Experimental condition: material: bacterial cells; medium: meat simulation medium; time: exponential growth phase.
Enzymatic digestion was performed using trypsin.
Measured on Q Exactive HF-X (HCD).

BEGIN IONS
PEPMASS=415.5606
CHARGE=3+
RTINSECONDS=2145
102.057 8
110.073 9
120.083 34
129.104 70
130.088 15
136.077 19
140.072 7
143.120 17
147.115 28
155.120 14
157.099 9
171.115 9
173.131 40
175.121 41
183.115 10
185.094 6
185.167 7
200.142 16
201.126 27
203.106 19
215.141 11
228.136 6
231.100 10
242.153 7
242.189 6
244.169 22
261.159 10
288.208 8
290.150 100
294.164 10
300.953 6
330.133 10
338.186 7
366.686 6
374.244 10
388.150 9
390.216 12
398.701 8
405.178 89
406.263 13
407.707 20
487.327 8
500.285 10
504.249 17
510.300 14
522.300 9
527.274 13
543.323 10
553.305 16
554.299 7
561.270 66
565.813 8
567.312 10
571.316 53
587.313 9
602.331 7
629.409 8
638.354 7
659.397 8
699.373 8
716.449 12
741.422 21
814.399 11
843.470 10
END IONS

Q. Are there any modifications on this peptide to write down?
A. Yes, the peptide is modified: deamidation on N9.

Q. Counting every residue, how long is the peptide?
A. Number of residues: 11.

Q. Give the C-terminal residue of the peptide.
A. Residue: arginine (R).

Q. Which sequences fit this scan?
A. KLEEALGVN[Deamidated]DR
Confidence: 0.99

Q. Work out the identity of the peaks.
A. [(102.057, "imm. E"), (175.121, "y1+"), (242.153, "internal ALG"), (242.189, "b2+"), (290.150, "y2+"), (330.133, "internal EEA"), (388.150, "y3-NH3+"), (405.178, "y3+"), (504.249, "y4+"), (543.323, "a5+"), (553.305, "b5-H2O+"), (561.270, "y5+"), (571.316, "b5+"), (741.422, "b7+")]

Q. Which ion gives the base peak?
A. m/z 290.150 is y2+: the last 2 residues (DR), charge 1+.

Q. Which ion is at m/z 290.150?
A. Ion y2+ is the peak at m/z 290.150: the last 2 residues (DR), charge 1+.

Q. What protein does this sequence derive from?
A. Bifunctional protein GlmU (glmU, A0AAW9JRB1, Carnobacterium maltaromaticum), residues 220 to 230.